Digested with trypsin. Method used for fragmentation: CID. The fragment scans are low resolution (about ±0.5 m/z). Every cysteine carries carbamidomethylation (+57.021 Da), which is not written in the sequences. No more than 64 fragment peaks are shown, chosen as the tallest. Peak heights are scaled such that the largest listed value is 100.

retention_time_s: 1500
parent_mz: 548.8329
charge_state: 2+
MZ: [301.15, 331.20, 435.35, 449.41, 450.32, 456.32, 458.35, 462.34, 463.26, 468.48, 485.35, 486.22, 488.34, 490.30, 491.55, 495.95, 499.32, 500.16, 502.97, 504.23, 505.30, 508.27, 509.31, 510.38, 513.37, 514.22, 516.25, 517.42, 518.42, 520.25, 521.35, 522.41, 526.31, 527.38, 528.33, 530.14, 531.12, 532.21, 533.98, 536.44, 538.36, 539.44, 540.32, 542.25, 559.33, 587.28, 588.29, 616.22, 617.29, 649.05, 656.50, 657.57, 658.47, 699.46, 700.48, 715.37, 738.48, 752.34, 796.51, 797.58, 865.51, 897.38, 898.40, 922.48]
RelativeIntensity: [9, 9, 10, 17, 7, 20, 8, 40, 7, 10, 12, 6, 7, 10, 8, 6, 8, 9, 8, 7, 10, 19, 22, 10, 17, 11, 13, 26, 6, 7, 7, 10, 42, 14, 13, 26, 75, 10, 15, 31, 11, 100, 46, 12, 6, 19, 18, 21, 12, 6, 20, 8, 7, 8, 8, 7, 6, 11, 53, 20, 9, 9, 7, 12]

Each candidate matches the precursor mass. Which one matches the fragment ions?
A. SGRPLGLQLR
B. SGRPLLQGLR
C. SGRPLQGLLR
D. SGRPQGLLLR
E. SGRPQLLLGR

Best fit: E
Matched b and y ions per candidate: 5 for A, 6 for B, 6 for C, 7 for D and 9 for E.

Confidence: confident, 99%
Explained peaks: 458.35: y4 | 699.46: y6 | 796.51: y7 | 505.30: y9++ | 301.15: b3 | 526.31: b5 | 752.34: b7 | 865.51: b8 | 922.48: b9 | 508.27: b5-H2O | 509.31: b5-NH3 | 539.44: p-H2O++ | 510.38: b5-NH3 isotope | 527.38: b5 isotope | 797.58: y7 isotope